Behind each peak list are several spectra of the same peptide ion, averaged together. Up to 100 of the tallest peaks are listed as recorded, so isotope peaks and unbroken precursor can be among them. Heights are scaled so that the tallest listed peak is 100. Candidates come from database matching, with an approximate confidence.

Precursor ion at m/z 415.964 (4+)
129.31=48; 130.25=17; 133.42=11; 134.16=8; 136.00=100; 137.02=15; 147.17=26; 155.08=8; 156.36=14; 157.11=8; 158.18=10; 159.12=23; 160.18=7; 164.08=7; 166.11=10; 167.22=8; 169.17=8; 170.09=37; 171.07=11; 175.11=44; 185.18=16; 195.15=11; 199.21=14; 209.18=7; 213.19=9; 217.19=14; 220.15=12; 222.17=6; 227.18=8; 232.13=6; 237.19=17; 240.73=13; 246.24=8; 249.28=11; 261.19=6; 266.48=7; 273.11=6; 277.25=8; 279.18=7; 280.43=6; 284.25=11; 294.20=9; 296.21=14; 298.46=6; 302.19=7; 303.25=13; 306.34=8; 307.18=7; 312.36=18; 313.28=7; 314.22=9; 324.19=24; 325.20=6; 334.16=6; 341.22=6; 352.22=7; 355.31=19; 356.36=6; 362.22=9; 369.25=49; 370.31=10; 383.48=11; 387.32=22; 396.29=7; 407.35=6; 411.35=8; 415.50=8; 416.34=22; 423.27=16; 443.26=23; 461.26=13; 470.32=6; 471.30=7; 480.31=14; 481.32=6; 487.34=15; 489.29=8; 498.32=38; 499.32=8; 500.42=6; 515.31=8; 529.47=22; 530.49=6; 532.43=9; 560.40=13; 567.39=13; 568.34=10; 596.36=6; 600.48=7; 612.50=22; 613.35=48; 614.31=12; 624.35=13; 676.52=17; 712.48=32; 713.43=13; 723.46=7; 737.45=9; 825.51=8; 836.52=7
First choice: VHWHYLIVDEGHR 99%
Modified residues: none
Calculated monoisotopic mass: 1659.8270 Da
Share of listed intensity explained: 37%
Backbone bonds with an ion: 11 of 12
Explained peaks:
ion	m/z
imm Y	136.00
y1-NH3	158.18
imm W	159.12
y1	175.11
a2	209.18
b2	237.19
y2-H2O	294.20
y2	312.36
y3-NH3	352.22
y3	369.25
y3 13C	370.31
b3	423.27
y4-H2O	480.31
y4	498.32
y4 13C	499.32
b4	560.40
y5	613.35
y5 13C	614.31
y6	712.48
y6 13C	713.43
b5	723.46
y7	825.51
b6	836.52

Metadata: Sample source (organism): Zea mays. Fragmentation method: HCD. MS2 resolution: low (0.5 m/z tolerance).